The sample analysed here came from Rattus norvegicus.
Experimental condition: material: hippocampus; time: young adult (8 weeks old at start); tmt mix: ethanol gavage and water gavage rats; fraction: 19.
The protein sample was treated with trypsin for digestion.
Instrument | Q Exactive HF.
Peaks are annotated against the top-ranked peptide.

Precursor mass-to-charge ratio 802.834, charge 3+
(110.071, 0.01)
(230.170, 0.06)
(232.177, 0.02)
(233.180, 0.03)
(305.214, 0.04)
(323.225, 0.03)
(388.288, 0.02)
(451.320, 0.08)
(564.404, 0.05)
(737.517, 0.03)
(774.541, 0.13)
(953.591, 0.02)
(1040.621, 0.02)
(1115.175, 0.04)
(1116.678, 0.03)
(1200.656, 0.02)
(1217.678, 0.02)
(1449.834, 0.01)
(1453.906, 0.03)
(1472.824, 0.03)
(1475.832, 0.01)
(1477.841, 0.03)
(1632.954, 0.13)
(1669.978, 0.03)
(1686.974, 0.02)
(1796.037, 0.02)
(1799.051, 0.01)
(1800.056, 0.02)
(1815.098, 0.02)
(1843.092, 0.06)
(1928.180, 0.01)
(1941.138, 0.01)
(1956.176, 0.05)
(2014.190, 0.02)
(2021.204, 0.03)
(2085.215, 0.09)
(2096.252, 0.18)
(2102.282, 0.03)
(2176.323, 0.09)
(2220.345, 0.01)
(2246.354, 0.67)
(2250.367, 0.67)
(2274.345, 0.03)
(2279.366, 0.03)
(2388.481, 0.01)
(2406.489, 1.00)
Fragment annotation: [(451.32, "y1"), (564.40, "y2"), (774.54, "y4"), (1453.91, "y7"), (1669.98, "y9"), (737.52, "b1"), (953.59, "b3"), (1040.62, "b4"), (1200.66, "b5"), (1632.95, "b6"), (1843.09, "b8"), (1956.18, "b9"), (1815.10, "a8"), (1928.18, "a9"), (2406.49, "p"), (305.21, "intact tag")]
Best hit: (+304.21)-K(+304.21)SESC(+57.02)K(+304.21)PILK(+304.21) 99%
Modified residues: a TMTpro tag on the N-terminus, a TMTpro tag on K1, carbamidomethylation on C5, a TMTpro tag on K6 and a TMTpro tag on K10; Chemical formula: C83[13C]28H192N18[15N]8O28S; Matched intensity: 43%; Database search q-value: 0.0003; Taxon: Rattus norvegicus; Observed mass: 2405.480 Da; Order not shown by the fragments: S2-E3, P7-I8